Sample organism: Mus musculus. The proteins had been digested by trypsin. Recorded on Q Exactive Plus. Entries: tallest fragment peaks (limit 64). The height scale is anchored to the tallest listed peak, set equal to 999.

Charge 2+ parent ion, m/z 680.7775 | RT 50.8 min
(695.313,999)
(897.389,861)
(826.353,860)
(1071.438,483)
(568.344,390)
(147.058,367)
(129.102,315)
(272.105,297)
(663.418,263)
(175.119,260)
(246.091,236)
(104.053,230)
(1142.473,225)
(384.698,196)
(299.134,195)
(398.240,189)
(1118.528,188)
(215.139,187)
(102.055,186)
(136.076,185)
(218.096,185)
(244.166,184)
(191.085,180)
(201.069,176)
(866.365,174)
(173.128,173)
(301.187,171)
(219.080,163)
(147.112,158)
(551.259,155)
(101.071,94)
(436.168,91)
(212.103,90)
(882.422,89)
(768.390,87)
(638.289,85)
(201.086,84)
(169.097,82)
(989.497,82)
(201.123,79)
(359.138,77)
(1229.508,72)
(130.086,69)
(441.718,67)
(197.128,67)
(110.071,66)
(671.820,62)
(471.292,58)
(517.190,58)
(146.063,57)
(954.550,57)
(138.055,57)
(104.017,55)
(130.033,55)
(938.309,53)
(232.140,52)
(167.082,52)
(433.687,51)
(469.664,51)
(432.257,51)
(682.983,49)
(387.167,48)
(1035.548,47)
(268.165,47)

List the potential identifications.
- MSAC(pam)AMGSSTMGR (fairly confident, 90%)

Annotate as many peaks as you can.
104.053 is imm M, 175.119 is y1, 191.085 is a2, 201.069 is b2-H2O, 218.096 is internal AC(pam)-CO, 219.080 is b2, 232.140 is y2, 246.091 is internal AC(pam), 272.105 is b3-H2O, 517.190 is b5-H2O, 551.259 is y5, 638.289 is y6, 695.313 is y7, 826.353 is y8, 897.389 is y9, 1071.438 is y10, 1142.473 is y11, 1229.508 is y12

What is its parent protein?
Lamina-associated polypeptide 2, isoforms alpha/zeta (Tmpo, Q61033), residues 637 to 649.